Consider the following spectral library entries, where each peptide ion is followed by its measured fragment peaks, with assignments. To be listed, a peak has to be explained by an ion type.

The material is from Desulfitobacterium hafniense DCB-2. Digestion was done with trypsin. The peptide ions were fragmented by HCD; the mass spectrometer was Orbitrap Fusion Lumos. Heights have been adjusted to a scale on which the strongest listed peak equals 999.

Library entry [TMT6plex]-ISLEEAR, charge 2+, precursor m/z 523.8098
102.06	108	E immonium
112.09	55	R-NH3 immonium
158.09	253	y1-NH3
173.13	68	int SL-CO
175.12	565	y1
201.12	76	int SL
229.13	162	y2-NH3
230.17	633	whole tag
241.08	22	int EE-H2O
243.14	36	int LE
246.16	999	y2
259.09	54	int EE
315.26	234	a1
330.17	52	int SLE
343.26	227	b1
358.18	40	y3-NH3
375.20	187	y3
402.29	34	a2
412.28	43	b2-H2O
430.29	346	b2
459.21	36	int SLEE
487.22	24	y4-NH3
504.24	43	y4
514.80	53	p-H2O++
515.38	100	a3
543.37	314	b3
617.33	65	y5
644.42	150	a4
672.42	701	b4
704.36	393	y6
773.47	206	a5
783.45	22	b5-H2O
801.46	634	b5
844.50	37	a6
872.50	47	b6
ID confidence: almost certain

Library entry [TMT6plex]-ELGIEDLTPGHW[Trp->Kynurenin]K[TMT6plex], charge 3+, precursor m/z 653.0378
102.06	91	E immonium
110.07	521	H immonium
230.17	999	whole tag
331.22	89	a1
352.21	196	y3++
359.22	282	b1
376.28	867	y1
380.72	105	y4++
429.25	191	y5++
472.30	146	b2
529.32	274	b3
549.33	143	y2-NH3
566.35	553	y2
642.41	330	b4
760.44	124	y4
771.45	163	b5
857.49	282	y5
886.48	905	b6
999.56	149	b7
1100.61	78	b8
ID confidence: highly likely

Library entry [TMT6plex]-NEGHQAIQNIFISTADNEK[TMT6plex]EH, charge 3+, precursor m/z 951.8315
110.07	116	H immonium
230.17	166	whole tag
356.20	216	int IQN
398.21	636	b5++
433.72	999	b6++
490.27	397	b7++
554.29	221	b8++
611.32	281	b9++
611.82	351	b9++ isotope
642.38	145	y3
667.34	374	b4
667.86	302	b10++
795.40	230	b5
866.44	227	b6
885.47	205	y5
1000.49	177	y6
1071.53	163	y7
1259.61	239	y9
ID confidence: almost certain